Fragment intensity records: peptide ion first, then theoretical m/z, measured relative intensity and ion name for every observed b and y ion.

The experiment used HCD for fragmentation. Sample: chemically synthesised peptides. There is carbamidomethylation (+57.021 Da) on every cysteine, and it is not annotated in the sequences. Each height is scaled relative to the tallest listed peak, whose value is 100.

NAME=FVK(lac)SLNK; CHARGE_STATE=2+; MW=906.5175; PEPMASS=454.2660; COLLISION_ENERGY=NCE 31
m/e, I(rel), label
147.113, 17, y1
247.144, 17, b2
261.156, 23, y2
267.650, 1, b4(2+)
324.192, 1, b5(2+)
331.198, 5, y5(2+)
374.240, 9, y3
380.732, 7, y6(2+)
381.213, 1, b6(2+)
447.260, 9, b3
461.272, 24, y4
534.292, 3, b4
661.388, 100, y5
760.456, 23, y6

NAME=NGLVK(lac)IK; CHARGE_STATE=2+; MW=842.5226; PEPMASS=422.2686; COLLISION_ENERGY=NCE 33
m/e, I(rel), label
147.113, 47, y1
172.072, 40, b2
260.197, 52, y2
280.194, 4, y4(2+)
285.156, 23, b3
336.736, 1, y5(2+)
460.313, 79, y3
559.381, 100, y4
672.465, 15, y5
729.487, 16, y6

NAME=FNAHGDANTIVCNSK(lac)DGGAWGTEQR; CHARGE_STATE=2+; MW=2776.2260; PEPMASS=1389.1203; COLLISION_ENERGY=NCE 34
m/e, I(rel), label
175.119, 15, y1
262.119, 9, b2
303.178, 29, y2
333.156, 6, b3
432.220, 4, y3
470.215, 28, b4
527.236, 15, b5
533.268, 6, y4
590.289, 27, y5
642.263, 35, b6
713.300, 17, b7
776.369, 21, y6
827.343, 15, b8
847.406, 8, y7
904.427, 9, y8
928.391, 14, b9
961.449, 100, y9
1041.475, 10, b10
1076.476, 19, y10
1140.543, 15, b11
1276.592, 8, y11
1363.624, 13, y12
1477.667, 12, y13
1873.813, 6, b17

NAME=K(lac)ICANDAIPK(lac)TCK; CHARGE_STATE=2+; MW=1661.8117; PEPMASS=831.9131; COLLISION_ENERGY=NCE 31
m/e, I(rel), label
147.113, 67, y1
314.207, 100, b2
408.191, 5, y3
409.726, 10, y6(2+)
502.758, 70, y8(2+)
545.275, 2, b4
608.307, 2, y4
675.313, 16, y11(2+)
705.360, 2, y5
774.345, 9, b6
818.444, 1, y6
845.382, 6, b7
1055.519, 1, b9
1349.619, 2, y11

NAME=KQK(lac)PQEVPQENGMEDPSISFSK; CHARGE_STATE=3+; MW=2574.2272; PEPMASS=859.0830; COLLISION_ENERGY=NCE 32
m/e, I(rel), label
147.113, 11, y1
234.145, 12, y2
257.161, 1, b2
381.213, 5, y3
406.219, 12, b6(2+)
455.753, 11, b7(2+)
457.277, 4, b3
468.245, 45, y4
504.280, 29, b8(2+)
554.330, 1, b4
568.309, 12, b9(2+)
570.766, 4, y10(2+)
581.329, 4, y5
632.830, 9, b10(2+)
656.298, 4, y12(2+)
668.361, 13, y6
682.388, 7, b5
765.414, 100, y7
811.431, 26, b6
833.375, 49, y15(2+)
880.441, 28, y8
882.909, 6, y16(2+)
910.499, 82, b7
947.430, 3, y17(2+)
1007.552, 3, b8
1009.484, 23, y9
1135.611, 8, b9
1140.524, 12, y10
1197.546, 17, y11
1264.653, 1, b10
1311.589, 5, y12
1435.718, 1, b12
1440.631, 5, y13
1665.742, 1, y15
1764.811, 1, y16
1810.828, 2, b15

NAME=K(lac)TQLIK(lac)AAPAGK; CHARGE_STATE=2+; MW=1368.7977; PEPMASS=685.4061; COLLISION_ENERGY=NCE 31
m/e, I(rel), label
147.113, 24, y1
204.134, 24, y2
275.171, 8, y3
302.171, 29, b2
357.711, 4, y7(2+)
372.224, 100, y4
414.253, 2, y8(2+)
430.230, 35, b3
443.261, 29, y5
464.279, 3, b7(2+)
499.798, 1, b8(2+)
514.298, 29, y6
543.314, 23, b4
548.324, 1, b9(2+)
585.348, 2, y11(2+)
656.398, 4, b5
714.414, 35, y7
827.499, 30, y8
856.514, 1, b6
927.551, 1, b7
940.583, 28, y9
998.588, 2, b8
1068.641, 17, y10
1169.689, 11, y11

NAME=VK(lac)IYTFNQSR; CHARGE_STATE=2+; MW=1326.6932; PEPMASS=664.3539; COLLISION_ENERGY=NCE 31
m/e, I(rel), label
175.119, 9, y1
262.151, 4, y2
300.192, 100, b2
376.688, 1, y6(2+)
390.210, 3, y3
413.276, 20, b3
458.220, 1, y7(2+)
504.252, 10, y4
576.339, 1, b4
614.820, 1, y9(2+)
651.321, 12, y5
677.387, 1, b5
752.369, 31, y6
824.455, 1, b6
915.432, 95, y7
1028.516, 97, y8
1066.557, 1, b8
1228.632, 3, y9

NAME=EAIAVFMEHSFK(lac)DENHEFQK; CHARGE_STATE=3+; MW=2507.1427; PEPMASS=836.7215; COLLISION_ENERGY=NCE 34
m/e, I(rel), label
147.113, 37, y1
201.087, 100, b2
275.171, 11, y2
314.171, 47, b3
385.208, 18, b4
422.240, 37, y3
551.282, 18, y4
688.341, 19, y5
731.855, 6, b12(2+)
802.384, 8, y6
809.368, 24, y12(2+)
873.890, 11, y13(2+)
931.427, 21, y7
939.410, 8, y14(2+)
1012.944, 35, y15(2+)
1028.487, 6, b9
1046.454, 21, y8
1062.478, 16, y16(2+)
1097.997, 20, y17(2+)
1246.570, 21, y9
1393.638, 23, y10
1480.670, 37, y11
1617.729, 12, y12

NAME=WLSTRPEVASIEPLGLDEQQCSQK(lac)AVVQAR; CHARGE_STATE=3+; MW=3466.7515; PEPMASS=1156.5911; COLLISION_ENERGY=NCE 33
m/e, I(rel), label
175.119, 35, y1
246.156, 26, y2
300.171, 5, b2
374.215, 65, y3
473.283, 87, y4
564.296, 4, b10(2+)
572.352, 40, y5
643.389, 60, y6
644.352, 11, b5
685.359, 4, b12(2+)
733.886, 4, b13(2+)
818.938, 6, b15(2+)
843.505, 36, y7
870.447, 10, b7
969.515, 9, b8
1040.552, 14, b9
1058.595, 41, y9
1114.552, 24, y19(2+)
1127.584, 22, b10
1240.668, 25, b11
1369.711, 100, b12
1579.848, 17, b14
1636.869, 10, b15
1749.953, 6, b16
1864.980, 5, b17

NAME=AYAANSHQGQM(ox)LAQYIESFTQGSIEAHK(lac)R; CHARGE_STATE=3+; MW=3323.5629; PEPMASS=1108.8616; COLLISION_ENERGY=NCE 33
m/e, I(rel), label
175.119, 30, y1
235.108, 49, b2
306.145, 26, b3
375.235, 16, y2
377.182, 8, b4
485.259, 10, y8(2+)
491.225, 6, b5
512.294, 35, y3
514.731, 14, b10(2+)
583.331, 48, y4
588.249, 44, b11(2+)
644.791, 15, b12(2+)
680.309, 20, b13(2+)
712.374, 41, y5
715.316, 7, b7
744.338, 18, b14(2+)
825.458, 9, y6
825.870, 25, b15(2+)
843.374, 19, b8
900.396, 10, b9
912.490, 25, y7
969.511, 97, y8
1028.454, 24, b10
1097.570, 59, y9
1175.490, 19, b11
1198.617, 100, y10
1288.574, 19, b12
1345.686, 38, y11
1359.611, 27, b13
1432.718, 60, y12
1487.670, 14, b14
1545.739, 9, y27(2+)
1561.760, 70, y13
1674.845, 17, y14
1837.908, 12, y15

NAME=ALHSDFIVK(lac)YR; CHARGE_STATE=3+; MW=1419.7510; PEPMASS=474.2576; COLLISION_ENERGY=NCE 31
m/e, I(rel), label
175.119, 47, y1
185.128, 11, b2
262.627, 1, b5(2+)
269.653, 6, y3(2+)
319.187, 9, y4(2+)
338.182, 29, y2
375.729, 1, y5(2+)
409.219, 8, b4
442.237, 5, b8(2+)
524.246, 16, b5
538.298, 82, y3
550.293, 1, y8(2+)
618.822, 1, y9(2+)
637.367, 100, y4
671.315, 62, b6
750.451, 6, y5
784.399, 17, b7
883.467, 3, b8
897.519, 1, y6